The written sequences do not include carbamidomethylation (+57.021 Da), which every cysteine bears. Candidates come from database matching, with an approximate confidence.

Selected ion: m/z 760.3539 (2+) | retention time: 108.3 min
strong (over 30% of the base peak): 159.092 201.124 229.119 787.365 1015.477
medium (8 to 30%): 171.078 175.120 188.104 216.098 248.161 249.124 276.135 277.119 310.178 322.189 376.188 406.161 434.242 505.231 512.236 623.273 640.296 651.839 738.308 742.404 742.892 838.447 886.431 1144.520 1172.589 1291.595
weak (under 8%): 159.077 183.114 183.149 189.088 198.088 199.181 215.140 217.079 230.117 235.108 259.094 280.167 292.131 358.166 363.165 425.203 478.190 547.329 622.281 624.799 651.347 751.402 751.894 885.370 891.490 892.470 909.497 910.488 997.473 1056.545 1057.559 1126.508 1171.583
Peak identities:
m/z 188.10: int. QS-CO
m/z 198.09: int. QS-H2O
m/z 201.12: a(2)
m/z 216.10: int. QS
m/z 229.12: b(2)
m/z 249.12: int. FE-CO
m/z 259.09: int. EE
m/z 276.14: int. FQ
m/z 277.12: int. FE
m/z 310.18: y(2)
m/z 363.17: int. FQS
m/z 376.19: b(3)
m/z 406.16: int. FEE
m/z 425.20: y(3)
m/z 505.23: b(4)
m/z 512.24: y(4)
m/z 622.28: y(5)-H2O
m/z 623.27: y(5)-NH3
m/z 640.30: y(5)
m/z 787.37: y(6)
m/z 886.43: y(7)
m/z 997.47: y(8)-H2O
m/z 1015.48: y(8)
m/z 1126.51: y(9)-H2O
m/z 1144.52: y(9)
m/z 1291.60: y(10)
Best hit: DIFEEVFQSDYK
Match confidence: 99%
Could also be: none found
Molecular formula: C70H98N14O24
Theoretical neutral mass: 1518.6878 Da
Precursor error: +3.6 ppm
Bonds covered: 9 of 11
Measured neutral mass: 1518.693 Da

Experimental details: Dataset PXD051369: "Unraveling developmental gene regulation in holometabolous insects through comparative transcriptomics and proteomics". Organism: Bombyx mori. Recorded for this sample: material: whole animal; time: pupa, day 3 post-pupation; stage: pupa. Proteins were cut into peptides with trypsin. Mass spectrometer: Orbitrap Exploris 480. Fragmentation method: HCD.